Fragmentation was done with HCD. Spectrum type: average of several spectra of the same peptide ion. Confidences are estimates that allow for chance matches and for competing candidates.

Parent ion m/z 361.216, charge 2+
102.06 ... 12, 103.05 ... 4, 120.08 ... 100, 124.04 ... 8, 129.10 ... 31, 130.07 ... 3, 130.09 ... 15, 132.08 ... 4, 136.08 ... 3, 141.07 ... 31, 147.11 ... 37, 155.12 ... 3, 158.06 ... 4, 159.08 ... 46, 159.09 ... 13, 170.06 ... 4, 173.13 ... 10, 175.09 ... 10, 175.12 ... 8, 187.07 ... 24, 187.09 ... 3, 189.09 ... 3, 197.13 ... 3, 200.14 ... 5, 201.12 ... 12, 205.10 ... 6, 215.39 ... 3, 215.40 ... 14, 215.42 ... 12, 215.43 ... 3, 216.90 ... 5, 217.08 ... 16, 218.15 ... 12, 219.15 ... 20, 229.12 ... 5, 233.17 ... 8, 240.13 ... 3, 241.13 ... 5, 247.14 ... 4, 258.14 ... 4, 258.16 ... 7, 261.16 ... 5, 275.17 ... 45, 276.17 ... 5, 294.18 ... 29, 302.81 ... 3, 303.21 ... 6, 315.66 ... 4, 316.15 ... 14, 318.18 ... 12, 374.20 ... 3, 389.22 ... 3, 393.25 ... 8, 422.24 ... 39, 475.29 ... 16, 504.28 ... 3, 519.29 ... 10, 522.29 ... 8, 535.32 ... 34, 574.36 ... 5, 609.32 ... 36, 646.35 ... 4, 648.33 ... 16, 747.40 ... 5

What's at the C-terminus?
Lysine, i.e. K.

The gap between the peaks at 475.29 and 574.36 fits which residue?
The gap comes to 99.07. The residue that fits is valine (V), residue mass 99.07.

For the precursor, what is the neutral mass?
Taking the proton mass 1.00728 off the m/z and then multiplying by 2 gives 720.417 Da.

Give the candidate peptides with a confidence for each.
FVSLGAK (99%)

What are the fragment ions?
| m/z | ion |
|---|---|
| 120.08 | imm. F |
| 129.10 | y1-H2O |
| 130.09 | y1-NH3 |
| 147.11 | y1 |
| 200.14 | y2-H2O |
| 201.12 | y2-NH3 |
| 218.15 | y2 |
| 219.15 | a2 |
| 247.14 | b2 |
| 258.14 | y3-NH3 |
| 275.17 | y3 |
| 276.17 | y3 M+1 |
| 475.29 | y5 |
| 504.28 | b5 |
| 574.36 | y6 |

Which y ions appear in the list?
y1, y2, y3, y5 and y6.